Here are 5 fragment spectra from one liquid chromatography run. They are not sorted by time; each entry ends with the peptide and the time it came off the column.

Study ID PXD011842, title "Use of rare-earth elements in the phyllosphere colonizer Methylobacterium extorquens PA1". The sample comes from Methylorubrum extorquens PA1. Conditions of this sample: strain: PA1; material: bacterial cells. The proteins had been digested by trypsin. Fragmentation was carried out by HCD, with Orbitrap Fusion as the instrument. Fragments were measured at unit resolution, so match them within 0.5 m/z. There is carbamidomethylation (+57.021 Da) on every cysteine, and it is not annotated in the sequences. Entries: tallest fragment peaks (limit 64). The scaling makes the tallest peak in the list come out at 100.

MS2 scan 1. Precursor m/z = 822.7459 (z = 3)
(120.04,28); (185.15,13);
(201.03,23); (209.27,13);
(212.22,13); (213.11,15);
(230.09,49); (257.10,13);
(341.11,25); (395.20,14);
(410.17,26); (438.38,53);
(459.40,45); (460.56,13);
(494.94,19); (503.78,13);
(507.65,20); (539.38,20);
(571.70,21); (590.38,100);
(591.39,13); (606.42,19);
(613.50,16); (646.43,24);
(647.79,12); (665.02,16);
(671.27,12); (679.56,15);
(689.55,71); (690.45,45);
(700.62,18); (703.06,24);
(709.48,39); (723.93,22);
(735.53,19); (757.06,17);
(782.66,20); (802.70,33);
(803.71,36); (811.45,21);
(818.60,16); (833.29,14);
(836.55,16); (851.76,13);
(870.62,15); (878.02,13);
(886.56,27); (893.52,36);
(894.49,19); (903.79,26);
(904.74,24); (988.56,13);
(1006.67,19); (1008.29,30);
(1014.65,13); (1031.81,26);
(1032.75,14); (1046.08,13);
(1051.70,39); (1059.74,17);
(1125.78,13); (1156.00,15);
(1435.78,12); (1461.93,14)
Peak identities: y4 (459.40), y5 (590.38), y6 (689.55), y7 (802.70), y8 (903.79), y9 (1031.81), b2 (209.27), b6 (606.42), b7 (735.53), b8 (836.55), b9 (893.52), b10 (1006.67), b11^2 (539.38), b14 (1435.78), b15^2 (782.66), b16^2 (833.29), y8-17 (886.56), y9-17 (1014.65), b8-18 (818.60), b10-18 (988.56), b11-18 (1059.74), b14-18^2 (709.48), y4 isotope (460.56), y5 isotope (591.39), b9 isotope (894.49), y9 isotope (1032.75)
First choice: HAGGPWETGLAETQQTLVMNGLR (0.99)
RT: 77.7 min

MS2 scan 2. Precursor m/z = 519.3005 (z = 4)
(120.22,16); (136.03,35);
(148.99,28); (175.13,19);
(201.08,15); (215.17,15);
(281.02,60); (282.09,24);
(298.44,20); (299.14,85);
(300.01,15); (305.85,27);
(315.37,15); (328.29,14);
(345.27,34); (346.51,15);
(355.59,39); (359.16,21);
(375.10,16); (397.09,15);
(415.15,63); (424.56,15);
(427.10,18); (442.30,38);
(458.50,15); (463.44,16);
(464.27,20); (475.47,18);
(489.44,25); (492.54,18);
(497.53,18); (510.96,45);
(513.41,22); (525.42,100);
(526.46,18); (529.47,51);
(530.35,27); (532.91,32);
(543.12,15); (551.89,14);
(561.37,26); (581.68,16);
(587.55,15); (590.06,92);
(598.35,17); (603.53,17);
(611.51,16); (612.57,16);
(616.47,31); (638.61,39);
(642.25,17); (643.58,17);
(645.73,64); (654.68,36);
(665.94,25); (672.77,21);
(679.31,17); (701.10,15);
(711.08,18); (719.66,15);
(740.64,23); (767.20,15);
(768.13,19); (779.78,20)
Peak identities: y1 (175.13), y3 (345.27), y4 (458.50), y5 (529.47), y10^2 (532.91), y11^2 (561.37), y12^2 (590.06), b2^2 (136.03), b5 (525.42), b6 (638.61), y3-17 (328.29), a3 (299.14), y13^2 or y19^3 (654.68), b5 isotope (526.46)
First choice: LRGVVLEEGGPTSHIAIVAR (0.99)
RT: 54.2 min

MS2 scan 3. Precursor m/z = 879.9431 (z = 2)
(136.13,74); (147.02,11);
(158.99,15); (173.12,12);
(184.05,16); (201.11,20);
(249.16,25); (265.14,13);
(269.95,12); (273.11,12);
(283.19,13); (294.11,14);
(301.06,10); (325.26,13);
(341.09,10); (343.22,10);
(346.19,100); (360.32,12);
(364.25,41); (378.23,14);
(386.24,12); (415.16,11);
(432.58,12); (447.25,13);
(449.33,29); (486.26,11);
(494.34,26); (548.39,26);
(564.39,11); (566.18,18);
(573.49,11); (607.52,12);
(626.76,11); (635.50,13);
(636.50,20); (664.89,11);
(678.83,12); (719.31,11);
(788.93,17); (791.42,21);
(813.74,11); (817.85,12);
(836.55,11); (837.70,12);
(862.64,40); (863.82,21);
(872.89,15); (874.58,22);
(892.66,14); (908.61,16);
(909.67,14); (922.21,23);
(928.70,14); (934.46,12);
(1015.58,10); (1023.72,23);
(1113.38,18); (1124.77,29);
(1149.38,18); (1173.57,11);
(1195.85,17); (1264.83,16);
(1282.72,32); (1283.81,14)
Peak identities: y1 (147.02), y2 (294.11), y4 (494.34), y5 (607.52), y7 (837.70), y8 (908.61), y9 (1023.72), y10 (1124.77), y11 (1195.85), y12 (1282.72), b2 (201.11), b3 (364.25), b5 (564.39), b6 (635.50), b3-18 (346.19), a2 (173.12), a4 (449.33), imm Y (136.13), y12 isotope (1283.81)
First choice: VTYLSATDAETLEAFK (0.99)
RT: 76.8 min

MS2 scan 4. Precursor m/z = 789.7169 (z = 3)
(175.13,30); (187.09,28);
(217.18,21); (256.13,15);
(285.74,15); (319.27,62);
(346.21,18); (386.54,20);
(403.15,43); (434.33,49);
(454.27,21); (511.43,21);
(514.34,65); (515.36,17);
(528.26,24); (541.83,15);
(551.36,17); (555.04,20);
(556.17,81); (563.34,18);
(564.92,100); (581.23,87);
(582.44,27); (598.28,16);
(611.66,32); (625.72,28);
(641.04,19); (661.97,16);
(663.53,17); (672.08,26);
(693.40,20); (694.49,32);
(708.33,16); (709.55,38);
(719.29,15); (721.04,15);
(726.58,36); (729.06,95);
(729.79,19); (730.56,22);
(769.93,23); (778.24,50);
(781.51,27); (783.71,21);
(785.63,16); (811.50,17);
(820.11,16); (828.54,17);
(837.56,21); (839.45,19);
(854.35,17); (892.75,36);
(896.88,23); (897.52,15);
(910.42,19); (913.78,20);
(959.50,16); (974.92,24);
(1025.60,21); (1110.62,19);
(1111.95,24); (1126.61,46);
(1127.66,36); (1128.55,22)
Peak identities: y1 (175.13), y3 (319.27), y4 (434.33), y5 (581.23), y6 (694.49), y7 (781.51), y8 (910.42), y9 (1025.60), y10 (1126.61), b2 (187.09), b4 (403.15), b10^2 (514.34), b11^2 (564.92), b13^2 (672.08), b14^2 (729.79), b16^2 (837.56), y5-18 (563.34), b3-18 (256.13), b11-18 (1110.62), b16-18^2 (828.54), y10 isotope (1127.66)
First choice: VSSEPKDAVNTLTDESLFDGSR (0.99)
RT: 66.3 min

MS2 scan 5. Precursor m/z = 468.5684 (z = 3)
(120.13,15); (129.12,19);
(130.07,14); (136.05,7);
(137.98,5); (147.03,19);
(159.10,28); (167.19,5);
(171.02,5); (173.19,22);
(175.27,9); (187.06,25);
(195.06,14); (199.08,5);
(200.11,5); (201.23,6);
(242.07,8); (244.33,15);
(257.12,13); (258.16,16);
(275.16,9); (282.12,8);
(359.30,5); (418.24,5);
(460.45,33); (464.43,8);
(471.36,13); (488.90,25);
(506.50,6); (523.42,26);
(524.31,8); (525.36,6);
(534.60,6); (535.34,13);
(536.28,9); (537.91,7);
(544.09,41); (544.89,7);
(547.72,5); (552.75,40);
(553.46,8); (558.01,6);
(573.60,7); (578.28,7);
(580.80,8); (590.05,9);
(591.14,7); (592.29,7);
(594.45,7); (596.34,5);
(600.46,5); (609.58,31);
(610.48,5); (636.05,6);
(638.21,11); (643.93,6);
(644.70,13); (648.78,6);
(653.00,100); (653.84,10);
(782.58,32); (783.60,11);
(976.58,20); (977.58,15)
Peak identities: y1 (147.03), y2 (275.16), y4 (523.42), y5 (638.21), y7 (782.58), y8^2 (460.45), y9 (976.58), y9^2 (488.90), y10^2 (552.75), y11^2 (609.58), y12^2 (653.00), b2 (187.06), y1-18 (129.12), y2-17 (258.16), y10-18^2 (544.09), a2 (159.10), imm F (120.13), y4 isotope (524.31), y7 isotope (783.60), y9 isotope (977.58)
First choice: VSLQGHGSDTFQK (0.99)
RT: 25.9 min